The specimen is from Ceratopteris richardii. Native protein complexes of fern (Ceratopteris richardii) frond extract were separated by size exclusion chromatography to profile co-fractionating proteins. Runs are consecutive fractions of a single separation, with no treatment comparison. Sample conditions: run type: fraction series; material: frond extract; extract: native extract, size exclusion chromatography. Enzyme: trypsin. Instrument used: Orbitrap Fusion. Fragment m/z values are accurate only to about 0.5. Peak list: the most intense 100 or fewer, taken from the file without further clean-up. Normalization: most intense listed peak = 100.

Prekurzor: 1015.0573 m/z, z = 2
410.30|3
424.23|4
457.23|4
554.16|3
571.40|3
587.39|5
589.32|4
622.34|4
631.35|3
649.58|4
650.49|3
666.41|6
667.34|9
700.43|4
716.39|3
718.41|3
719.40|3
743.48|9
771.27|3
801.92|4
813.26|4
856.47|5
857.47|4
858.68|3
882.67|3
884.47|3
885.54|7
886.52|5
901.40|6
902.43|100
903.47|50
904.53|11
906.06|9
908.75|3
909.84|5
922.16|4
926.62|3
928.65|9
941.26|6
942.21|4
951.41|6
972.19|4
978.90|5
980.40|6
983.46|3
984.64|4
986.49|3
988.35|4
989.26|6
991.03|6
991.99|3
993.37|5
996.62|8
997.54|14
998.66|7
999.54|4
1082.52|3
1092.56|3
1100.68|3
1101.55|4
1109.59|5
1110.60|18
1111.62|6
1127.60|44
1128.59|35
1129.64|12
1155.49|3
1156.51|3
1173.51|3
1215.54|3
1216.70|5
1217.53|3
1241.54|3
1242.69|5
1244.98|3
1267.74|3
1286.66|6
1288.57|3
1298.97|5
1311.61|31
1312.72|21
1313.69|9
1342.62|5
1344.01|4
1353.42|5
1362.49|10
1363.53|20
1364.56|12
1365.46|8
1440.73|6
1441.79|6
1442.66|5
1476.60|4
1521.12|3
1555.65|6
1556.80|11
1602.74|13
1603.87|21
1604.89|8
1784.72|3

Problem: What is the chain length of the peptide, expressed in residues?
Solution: Length: 21 residues.

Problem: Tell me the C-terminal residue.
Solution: R, that is, arginine.

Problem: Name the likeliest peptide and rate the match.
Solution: GAANLPYTLLIPSSGAGLTGR 99%

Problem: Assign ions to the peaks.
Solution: 902.43 -> y10, 903.47 -> y10+i, 1127.60 -> b11, 1128.59 -> y12, 1311.61 -> b13, 1312.72 -> b13+i, 1110.60 -> b11-NH3 or y12-H2O, 997.54 -> b10-NH3 or y11-H2O, 1602.74 -> y16, 1129.64 -> y12+i, 901.40 -> b9, 1109.59 -> b11-H2O, 801.92 -> y16²⁺, 700.43 -> y8-H2O, 771.27 -> b8-NH3, 718.41 -> y8, 410.30 -> b5-NH3, 631.35 -> y7

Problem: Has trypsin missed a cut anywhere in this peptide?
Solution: It has none.